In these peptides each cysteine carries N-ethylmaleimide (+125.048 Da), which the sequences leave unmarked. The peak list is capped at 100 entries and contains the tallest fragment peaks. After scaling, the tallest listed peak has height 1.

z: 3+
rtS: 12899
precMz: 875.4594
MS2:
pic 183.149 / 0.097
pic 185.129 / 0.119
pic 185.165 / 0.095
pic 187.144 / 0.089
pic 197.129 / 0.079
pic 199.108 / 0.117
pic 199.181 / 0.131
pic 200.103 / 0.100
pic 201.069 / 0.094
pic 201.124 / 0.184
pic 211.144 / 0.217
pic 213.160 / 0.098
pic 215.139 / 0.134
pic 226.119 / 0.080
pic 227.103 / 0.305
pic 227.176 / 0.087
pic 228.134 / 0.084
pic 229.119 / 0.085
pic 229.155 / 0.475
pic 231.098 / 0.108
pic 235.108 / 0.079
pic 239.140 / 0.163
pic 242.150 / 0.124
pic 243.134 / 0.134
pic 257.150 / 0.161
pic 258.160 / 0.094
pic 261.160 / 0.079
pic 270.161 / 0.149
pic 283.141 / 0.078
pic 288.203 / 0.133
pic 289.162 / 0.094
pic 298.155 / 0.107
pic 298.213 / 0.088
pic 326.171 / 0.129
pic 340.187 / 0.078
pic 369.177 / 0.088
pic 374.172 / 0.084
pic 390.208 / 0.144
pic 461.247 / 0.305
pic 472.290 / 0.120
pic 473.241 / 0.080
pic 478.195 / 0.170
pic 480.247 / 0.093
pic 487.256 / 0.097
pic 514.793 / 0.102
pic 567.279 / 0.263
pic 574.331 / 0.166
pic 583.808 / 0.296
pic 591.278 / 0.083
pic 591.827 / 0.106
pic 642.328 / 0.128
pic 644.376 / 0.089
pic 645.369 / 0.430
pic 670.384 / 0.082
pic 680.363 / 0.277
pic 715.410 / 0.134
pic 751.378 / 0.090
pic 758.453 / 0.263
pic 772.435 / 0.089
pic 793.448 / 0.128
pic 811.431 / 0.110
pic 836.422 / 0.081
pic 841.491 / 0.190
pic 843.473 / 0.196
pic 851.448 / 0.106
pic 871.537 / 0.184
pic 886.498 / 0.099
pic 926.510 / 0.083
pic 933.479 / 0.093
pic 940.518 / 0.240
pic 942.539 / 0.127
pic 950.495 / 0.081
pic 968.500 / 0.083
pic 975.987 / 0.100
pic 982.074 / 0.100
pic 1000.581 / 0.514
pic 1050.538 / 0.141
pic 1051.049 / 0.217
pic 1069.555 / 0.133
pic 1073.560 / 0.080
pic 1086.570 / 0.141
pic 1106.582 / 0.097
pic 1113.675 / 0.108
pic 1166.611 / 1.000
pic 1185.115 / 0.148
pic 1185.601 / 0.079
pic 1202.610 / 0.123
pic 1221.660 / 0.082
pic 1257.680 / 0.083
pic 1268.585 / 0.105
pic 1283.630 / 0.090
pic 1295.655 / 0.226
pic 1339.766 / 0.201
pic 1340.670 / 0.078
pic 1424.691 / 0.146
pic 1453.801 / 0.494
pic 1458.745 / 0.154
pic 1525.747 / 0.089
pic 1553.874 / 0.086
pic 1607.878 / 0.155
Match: [+42.0106]-TISFKPLAQATEEPEFLISDFAK
Assignment confidence: 0.90
Modified residues: acetylation on the N-terminus; Molecular formula: C122H186N26O38; Calculated monoisotopic mass: 2623.3421 Da; Mass error: +5.4 ppm; Cleavages seen: 12 of 22; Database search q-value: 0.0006; Protein: E1 ubiquitin-activating enzyme (Uba1, Q8T0L3); Precursor neutral mass: 2623.356 Da; Stretches of unproven order: T1-I2, S3-Q9, D20-K23
Peak identities: 201.124 is y2-NH3; 229.155 is a2; 239.140 is b2-H2O; 257.150 is b2; 326.171 is b3-H2O; 374.172 is internal PEF; 473.241 is b4-H2O; 480.247 is y4; 487.256 is internal PEFL; 514.793 is b9++; 567.279 is y5; 583.808 is y10++; 591.827 is b11-H2O++; 680.363 is y6; 793.448 is y7; 940.518 is y8; 1069.555 is y9; 1166.611 is y10; 1295.655 is y11; 1424.691 is y12; 1458.745 is b13; 1525.747 is y13

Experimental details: Sample from Drosophila melanogaster. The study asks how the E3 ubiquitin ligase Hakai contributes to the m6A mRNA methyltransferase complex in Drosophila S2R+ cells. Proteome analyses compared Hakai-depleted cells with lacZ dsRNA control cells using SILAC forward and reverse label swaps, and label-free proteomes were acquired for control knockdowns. Conditions of this sample: strain: S2R+; material: cells; genotype: control knockdown (lacZ dsRNA). Protease: trypsin. Instrument: Q Exactive Plus (fragmentation by HCD).